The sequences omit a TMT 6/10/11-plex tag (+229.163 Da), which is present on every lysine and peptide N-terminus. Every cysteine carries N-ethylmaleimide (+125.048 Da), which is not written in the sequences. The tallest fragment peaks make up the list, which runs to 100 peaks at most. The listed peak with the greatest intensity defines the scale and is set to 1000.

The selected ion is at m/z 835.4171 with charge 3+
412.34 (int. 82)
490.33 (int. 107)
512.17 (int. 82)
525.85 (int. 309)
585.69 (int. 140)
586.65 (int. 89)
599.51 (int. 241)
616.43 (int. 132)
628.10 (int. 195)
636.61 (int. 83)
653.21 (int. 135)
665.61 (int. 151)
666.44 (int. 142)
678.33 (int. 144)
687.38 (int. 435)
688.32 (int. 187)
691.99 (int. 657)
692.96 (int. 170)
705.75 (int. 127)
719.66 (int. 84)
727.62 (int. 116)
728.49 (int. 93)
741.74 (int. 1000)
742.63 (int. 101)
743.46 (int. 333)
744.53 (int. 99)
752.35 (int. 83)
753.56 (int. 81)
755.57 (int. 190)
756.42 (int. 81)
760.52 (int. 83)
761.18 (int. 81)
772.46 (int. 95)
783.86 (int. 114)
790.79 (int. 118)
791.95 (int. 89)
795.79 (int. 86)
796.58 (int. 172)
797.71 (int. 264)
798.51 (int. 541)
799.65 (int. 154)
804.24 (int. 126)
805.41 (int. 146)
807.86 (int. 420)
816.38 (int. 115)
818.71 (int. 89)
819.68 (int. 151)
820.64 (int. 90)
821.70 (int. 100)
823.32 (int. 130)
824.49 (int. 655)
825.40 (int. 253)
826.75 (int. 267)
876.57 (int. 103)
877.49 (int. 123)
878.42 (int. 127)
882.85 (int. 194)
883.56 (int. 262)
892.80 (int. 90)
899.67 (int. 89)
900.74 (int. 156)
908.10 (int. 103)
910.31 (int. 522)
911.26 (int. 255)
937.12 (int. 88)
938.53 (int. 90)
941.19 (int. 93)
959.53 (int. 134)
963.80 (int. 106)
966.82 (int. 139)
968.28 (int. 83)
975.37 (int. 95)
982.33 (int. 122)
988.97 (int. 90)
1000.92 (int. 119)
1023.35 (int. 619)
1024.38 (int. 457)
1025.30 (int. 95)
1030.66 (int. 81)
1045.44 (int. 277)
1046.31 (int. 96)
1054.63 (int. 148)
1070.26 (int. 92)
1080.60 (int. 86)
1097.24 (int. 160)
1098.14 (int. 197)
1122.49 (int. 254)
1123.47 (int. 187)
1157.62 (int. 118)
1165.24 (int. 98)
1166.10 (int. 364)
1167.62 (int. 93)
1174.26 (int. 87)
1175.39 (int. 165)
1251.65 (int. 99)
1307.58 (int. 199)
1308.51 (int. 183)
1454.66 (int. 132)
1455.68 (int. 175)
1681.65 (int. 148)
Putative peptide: VTWAHPEFGQVLASCSFDR
ID confidence: firm
Next best: none found
PTMs: only the fixed ones
Elemental formula: C111[13C]4H167N28[15N]O32S
Precursor mass error: +5.5 ppm
Intensity explained: 38%
Neutral mass: 2503.229 Da
Residues the ladder does not order: V1-W3, P6-E7, G9-Q10, A13-S14, C15-R19
Fragment ions: 512.17 y8 2+, 525.85 b7 2+, 599.51 b8 2+, 616.43 b3, 687.38 b4, 688.32 b4 isotope, 691.99 b10 2+, 741.74 b11 2+, 752.35 y5, 824.49 b5, 825.40 b5 isotope, 910.31 y7, 911.26 y7 isotope, 1023.35 y8, 1024.38 y8 isotope, 1122.49 y9, 1123.47 y9 isotope, 1307.58 y11, 1308.51 y11 isotope, 1454.66 y12

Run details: Source organism: Mus musculus. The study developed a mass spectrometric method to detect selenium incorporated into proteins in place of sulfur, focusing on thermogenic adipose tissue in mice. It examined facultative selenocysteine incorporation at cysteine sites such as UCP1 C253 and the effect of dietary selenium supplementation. Peptides were generated by digestion with trypsin. The instrument in this experiment was LTQ Orbitrap Velos; ions were fragmented by CID. Fragment tolerance: 0.5 m/z.